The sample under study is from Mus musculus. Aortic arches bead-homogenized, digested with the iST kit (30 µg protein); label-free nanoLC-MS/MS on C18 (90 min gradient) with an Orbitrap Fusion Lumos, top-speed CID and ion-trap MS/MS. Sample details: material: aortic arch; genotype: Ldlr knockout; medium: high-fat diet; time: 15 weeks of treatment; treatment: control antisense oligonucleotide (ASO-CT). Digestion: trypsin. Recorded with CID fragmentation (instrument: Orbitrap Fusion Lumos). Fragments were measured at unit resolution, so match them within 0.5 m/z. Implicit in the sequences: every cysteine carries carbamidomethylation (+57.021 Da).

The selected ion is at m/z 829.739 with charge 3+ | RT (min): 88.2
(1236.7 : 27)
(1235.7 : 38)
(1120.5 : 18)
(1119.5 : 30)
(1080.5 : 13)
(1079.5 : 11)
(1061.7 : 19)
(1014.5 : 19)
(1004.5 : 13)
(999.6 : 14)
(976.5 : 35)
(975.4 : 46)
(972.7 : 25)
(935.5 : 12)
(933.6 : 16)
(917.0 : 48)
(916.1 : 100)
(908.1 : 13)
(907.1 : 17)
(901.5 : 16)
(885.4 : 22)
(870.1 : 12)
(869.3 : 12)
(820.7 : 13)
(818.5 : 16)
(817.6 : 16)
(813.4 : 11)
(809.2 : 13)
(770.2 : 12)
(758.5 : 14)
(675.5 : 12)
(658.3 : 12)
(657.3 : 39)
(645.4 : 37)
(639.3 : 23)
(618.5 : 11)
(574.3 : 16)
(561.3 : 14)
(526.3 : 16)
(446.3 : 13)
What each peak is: 526.3 -> b5-H2O, 574.3 -> b11-H2O^2, 639.3 -> b6-H2O, 657.3 -> b6, 658.3 -> b6+i, 916.1 -> y17^2, 972.7 -> y18^2, 975.4 -> y9, 976.5 -> y9+i, 1079.5 -> y20^2
Possible identities:
1) ESLDVIPVAQLLSM(ox)PSDQDNN(deam)GK, about even
2) ESLDVIPVAQLLSM(ox)PSDQDN(deam)NGK, less likely
3) ESLDVIPVAQ(deam)LLSM(ox)PSDQDNNGK, less likely
4) ESLDVIPVAQLLSM(ox)PSDQ(deam)DNNGK, less likely
The doubt is over which residue is modified.
Precursor neutral mass: 2486.195 Da